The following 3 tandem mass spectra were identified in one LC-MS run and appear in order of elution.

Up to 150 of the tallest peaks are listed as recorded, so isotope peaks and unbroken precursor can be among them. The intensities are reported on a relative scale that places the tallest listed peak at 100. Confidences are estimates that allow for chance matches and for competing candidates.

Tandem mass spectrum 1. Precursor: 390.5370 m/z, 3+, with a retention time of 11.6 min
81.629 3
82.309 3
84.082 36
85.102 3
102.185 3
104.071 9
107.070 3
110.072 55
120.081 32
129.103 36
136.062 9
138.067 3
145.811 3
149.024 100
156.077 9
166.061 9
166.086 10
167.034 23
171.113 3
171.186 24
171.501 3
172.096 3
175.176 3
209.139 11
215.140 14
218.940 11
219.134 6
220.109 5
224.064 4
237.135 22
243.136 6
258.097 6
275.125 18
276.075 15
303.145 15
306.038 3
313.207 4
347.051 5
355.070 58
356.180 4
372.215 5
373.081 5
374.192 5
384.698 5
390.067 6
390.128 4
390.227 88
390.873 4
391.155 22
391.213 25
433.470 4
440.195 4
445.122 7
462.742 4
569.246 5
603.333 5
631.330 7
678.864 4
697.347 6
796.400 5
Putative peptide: VHHVKEHHF
Confidence: 99%
Mods: none
Calculated monoisotopic mass: 1168.5890 Da
Stretches of unproven order: V1-H2
Labelled peaks:
84.08 K-NH3 immonium
110.07 H immonium
120.08 F immonium
166.09 y(1)
209.14 a(2)
237.14 b(2)
303.15 y(2)
356.18 b(3)-H2O
374.19 b(3)
440.20 y(3)
569.25 y(4)
697.35 y(5)
796.40 y(6)

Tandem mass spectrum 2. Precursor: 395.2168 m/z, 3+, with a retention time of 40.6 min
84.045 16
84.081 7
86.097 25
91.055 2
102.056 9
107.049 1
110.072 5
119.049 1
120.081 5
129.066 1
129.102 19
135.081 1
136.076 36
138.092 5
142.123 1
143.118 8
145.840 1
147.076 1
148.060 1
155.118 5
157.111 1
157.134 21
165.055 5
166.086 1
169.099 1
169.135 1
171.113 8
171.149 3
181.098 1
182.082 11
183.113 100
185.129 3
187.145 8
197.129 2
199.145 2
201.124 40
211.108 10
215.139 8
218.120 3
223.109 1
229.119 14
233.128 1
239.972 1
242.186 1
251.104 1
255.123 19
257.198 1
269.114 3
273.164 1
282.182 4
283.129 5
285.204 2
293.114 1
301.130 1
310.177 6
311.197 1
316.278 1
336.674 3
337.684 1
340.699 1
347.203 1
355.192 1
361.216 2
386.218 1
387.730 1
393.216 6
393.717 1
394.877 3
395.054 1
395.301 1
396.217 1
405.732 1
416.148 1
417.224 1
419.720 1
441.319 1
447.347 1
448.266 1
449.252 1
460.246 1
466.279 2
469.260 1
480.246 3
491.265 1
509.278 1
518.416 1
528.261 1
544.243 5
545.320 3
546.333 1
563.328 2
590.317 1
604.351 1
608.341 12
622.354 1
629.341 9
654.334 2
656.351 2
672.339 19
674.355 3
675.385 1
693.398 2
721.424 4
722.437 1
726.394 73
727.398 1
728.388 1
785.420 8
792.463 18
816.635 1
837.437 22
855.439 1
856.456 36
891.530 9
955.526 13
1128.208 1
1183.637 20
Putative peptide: EVVAIKKM[Oxidation]SY
Confidence: 90%
Mods: oxidation on M8
Calculated monoisotopic mass: 1182.6318 Da
Stretches of unproven order: E1-V2
Labelled peaks:
84.05 E-H2O immonium
84.08 K-NH3 immonium
86.10 L/I immonium
102.06 a(1)
136.08 Y immonium
182.08 y(1)
201.12 a(2)
211.11 b(2)-H2O
229.12 b(2)
251.10 y(2)-H2O
269.11 y(2)
310.18 b(3)-H2O
336.67 y(5) 2+
361.22 y(6)-CH4SO 2+
393.22 y(6) 2+
393.72 y(6) 2+ 13C
416.15 y(3)
441.32 int(AIKK)
469.26 y(8)-H2O 2+
480.25 y(4)-CH4SO
491.27 int(KKM[Oxidation]S)
544.24 y(4)
608.34 y(5)-CH4SO
654.33 y(5)-H2O
672.34 y(5)
721.42 y(6)-CH4SO
785.42 y(6)
792.46 y(7)-CH4SO
856.46 y(7)
891.53 y(8)-CH4SO
955.53 y(8)
1183.64 p

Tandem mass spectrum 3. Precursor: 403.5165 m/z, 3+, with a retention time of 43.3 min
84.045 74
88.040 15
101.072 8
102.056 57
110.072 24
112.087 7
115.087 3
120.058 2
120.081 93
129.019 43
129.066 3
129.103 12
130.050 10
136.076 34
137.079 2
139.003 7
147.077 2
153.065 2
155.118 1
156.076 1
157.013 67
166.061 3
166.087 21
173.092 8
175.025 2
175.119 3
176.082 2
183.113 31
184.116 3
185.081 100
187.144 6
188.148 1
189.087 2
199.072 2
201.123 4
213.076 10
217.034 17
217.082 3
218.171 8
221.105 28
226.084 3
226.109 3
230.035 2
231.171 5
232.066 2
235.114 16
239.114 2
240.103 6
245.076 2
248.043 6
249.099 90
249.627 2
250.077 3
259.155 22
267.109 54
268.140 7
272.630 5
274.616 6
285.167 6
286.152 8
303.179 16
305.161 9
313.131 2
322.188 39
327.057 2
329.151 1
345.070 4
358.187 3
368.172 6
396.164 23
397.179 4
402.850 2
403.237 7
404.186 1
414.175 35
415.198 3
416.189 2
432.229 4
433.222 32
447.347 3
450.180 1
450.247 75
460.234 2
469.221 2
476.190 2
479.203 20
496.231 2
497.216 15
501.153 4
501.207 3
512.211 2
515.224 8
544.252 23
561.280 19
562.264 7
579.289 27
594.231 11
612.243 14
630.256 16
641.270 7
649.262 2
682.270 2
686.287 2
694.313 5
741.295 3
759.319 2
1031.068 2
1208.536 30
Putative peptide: EHFTDEQRF
Confidence: 99%
Mods: none
Calculated monoisotopic mass: 1207.5258 Da
Stretches of unproven order: E1-H2
Labelled peaks:
84.05 E-H2O immonium
88.04 D immonium
101.07 Q immonium
102.06 a(1)
110.07 H immonium
112.09 R-NH3 immonium
120.08 F immonium
166.09 y(1)
189.09 int(TD-CO)
199.07 int(TD-H2O)
217.08 int(TD)
239.11 a(2)
245.08 int(DE)
249.10 b(2)-H2O
267.11 b(2)
285.17 int(QR)
305.16 y(2)-NH3
322.19 y(2)
396.16 b(3)-H2O
414.18 b(3)
433.22 y(3)-NH3
450.25 y(3)
497.22 b(4)-H2O
501.21 int(HFTD)
515.22 b(4)
561.28 y(4)-H2O
562.26 y(4)-NH3
579.29 y(4)
612.24 b(5)-H2O
630.26 b(5)
694.31 y(5)
1208.54 p

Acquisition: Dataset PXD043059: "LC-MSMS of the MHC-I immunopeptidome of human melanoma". Taxon: Homo sapiens. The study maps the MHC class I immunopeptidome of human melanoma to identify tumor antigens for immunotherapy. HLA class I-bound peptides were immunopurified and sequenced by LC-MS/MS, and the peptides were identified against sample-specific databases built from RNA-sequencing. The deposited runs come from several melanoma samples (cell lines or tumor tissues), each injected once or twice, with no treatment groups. The sample: extract: MHC class I immunoprecipitated peptides. A protease was not used on the sample before the peptides were measured. Instrument | orbitrap.